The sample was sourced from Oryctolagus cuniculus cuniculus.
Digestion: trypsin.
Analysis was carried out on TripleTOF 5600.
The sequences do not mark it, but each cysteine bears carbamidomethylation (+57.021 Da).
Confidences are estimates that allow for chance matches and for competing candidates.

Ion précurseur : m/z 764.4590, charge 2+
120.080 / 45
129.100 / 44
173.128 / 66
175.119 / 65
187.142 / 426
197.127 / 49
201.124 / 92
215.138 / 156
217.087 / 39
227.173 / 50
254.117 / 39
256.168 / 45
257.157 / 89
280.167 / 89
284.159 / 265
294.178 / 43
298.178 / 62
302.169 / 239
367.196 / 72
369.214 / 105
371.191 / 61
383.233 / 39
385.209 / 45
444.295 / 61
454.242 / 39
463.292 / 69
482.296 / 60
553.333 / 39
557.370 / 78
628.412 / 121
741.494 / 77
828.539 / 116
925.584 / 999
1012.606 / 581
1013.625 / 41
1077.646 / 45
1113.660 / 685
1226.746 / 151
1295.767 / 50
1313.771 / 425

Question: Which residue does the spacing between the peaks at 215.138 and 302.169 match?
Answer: Between the peaks lies a gap of 87.031, matching serine (S), for which the residue mass is 87.032.

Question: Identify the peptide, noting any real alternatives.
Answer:
  TISLTSPSLALAVVR	99%

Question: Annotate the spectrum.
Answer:
m/z 175.119: y1
m/z 444.295: y4
m/z 557.370: y5
m/z 628.412: y6
m/z 741.494: y7
m/z 828.539: y8
m/z 925.584: y9
m/z 463.292: y9 2+
m/z 1012.606: y10
m/z 1113.660: y11
m/z 1226.746: y12
m/z 1313.771: y13
m/z 215.138: b2
m/z 302.169: b3
m/z 257.157: y2-NH3
m/z 1295.767: y13-H2O
m/z 197.127: b2-H2O
m/z 284.159: b3-H2O
m/z 187.142: a2
m/z 173.128: int(IS-CO)
m/z 201.124: int(IS)
m/z 369.214: int(PSLA)
m/z 385.209: int(SPSL)
m/z 482.296: int(PSLAL)
m/z 553.333: int(PSLALA)